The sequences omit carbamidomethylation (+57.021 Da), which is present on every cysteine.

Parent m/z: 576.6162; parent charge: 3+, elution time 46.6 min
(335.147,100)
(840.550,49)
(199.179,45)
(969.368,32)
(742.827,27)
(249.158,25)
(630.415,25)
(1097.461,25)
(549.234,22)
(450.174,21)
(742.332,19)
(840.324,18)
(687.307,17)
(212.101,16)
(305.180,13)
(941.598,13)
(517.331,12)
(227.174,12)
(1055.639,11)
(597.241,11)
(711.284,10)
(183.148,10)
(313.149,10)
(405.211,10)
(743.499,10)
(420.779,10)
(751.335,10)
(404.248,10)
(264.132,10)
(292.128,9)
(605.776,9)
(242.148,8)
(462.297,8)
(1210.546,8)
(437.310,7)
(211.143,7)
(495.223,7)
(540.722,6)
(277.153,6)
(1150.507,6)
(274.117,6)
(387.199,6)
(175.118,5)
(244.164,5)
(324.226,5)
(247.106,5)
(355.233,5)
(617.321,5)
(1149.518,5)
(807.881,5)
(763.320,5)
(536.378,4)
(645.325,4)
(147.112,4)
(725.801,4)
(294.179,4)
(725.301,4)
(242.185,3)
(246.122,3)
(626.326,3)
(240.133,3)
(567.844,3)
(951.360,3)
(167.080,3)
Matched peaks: 175.118 [y1]; 199.179 [a2]; 227.174 [b2]; 242.148 [internal LQ]; 242.185 [internal IK]; 249.158 [internal YI-CO]; 264.132 [internal QY-CO]; 277.153 [internal YI]; 292.128 [internal QY]; 335.147 [y2]; 355.233 [b3]; 405.211 [internal LQY]; 450.174 [y3]; 540.722 [y8-NH3++]; 549.234 [y8++]; 597.241 [y4]; 605.776 [y9++]; 687.307 [y10++]; 711.284 [y5]; 742.332 [y11-H2O++]; 742.827 [y11-NH3++]; 751.335 [y11++]; 807.881 [y12++]; 840.324 [y6]; 951.360 [y7-H2O]; 969.368 [y7]; 1097.461 [y8]; 1210.546 [y9]
First choice: LLQYIKEENFDCR
Certainty: firm, 99%
Elemental formula: C76H118N20O24S
Theoretical neutral mass: 1726.8349 Da
Mass error: -4.7 ppm
Matched intensity: 61%
Neutral mass: 1726.827 Da

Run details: Digestion enzyme: trypsin. The mass spectrometer used was Orbitrap Fusion Lumos, with HCD as the fragmentation method.